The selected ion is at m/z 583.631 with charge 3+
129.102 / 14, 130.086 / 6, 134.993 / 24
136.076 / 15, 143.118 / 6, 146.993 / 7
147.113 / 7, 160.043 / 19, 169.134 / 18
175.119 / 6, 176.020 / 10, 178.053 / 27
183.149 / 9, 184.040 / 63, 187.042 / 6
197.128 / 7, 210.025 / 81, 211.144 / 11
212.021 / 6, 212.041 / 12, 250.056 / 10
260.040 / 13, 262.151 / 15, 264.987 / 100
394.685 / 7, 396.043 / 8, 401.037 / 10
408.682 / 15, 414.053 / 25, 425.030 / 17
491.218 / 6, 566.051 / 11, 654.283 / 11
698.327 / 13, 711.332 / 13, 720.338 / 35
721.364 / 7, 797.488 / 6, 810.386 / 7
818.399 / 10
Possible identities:
#1 LPVPQNEVITDASVTK with a calcium ion in place of two protons (+37.947 Da); the site is not settled (0.40)
Measured neutral mass: 1747.871 Da
Fragment assignments:
129.102 / 14 <y1-H2O>, 130.086 / 6 <y1-NH3>, 134.993 / 24 <n/a>
136.076 / 15 <n/a>, 143.118 / 6 <n/a>, 146.993 / 7 <n/a>
147.113 / 7 <y1>, 160.043 / 19 <n/a>, 169.134 / 18 <n/a>
175.119 / 6 <n/a>, 176.020 / 10 <n/a>, 178.053 / 27 <n/a>
183.149 / 9 <a2>, 184.040 / 63 <n/a>, 187.042 / 6 <n/a>
197.128 / 7 <n/a>, 210.025 / 81 <n/a>, 211.144 / 11 <b2>
212.021 / 6 <n/a>, 212.041 / 12 <n/a>, 250.056 / 10 <n/a>
260.040 / 13 <n/a>, 262.151 / 15 <n/a>, 264.987 / 100 <n/a>
394.685 / 7 <n/a>, 396.043 / 8 <n/a>, 401.037 / 10 <n/a>
408.682 / 15 <n/a>, 414.053 / 25 <n/a>, 425.030 / 17 <n/a>
491.218 / 6 <n/a>, 566.051 / 11 <n/a>, 654.283 / 11 <n/a>
698.327 / 13 <n/a>, 711.332 / 13 <y13-H2O^2>, 720.338 / 35 <y13^2>
721.364 / 7 <n/a>, 797.488 / 6 <n/a>, 810.386 / 7 <n/a>
818.399 / 10 <y15^2>

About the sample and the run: Material from Mus musculus was analysed. Recorded for this sample: material: embryonic stem cells; genotype: Usp7 knockout; treatment: anti-USP7 immunoprecipitation; extract: USP7 immunoprecipitate. Digested with trypsin. Instrument for these spectra: Q Exactive Plus.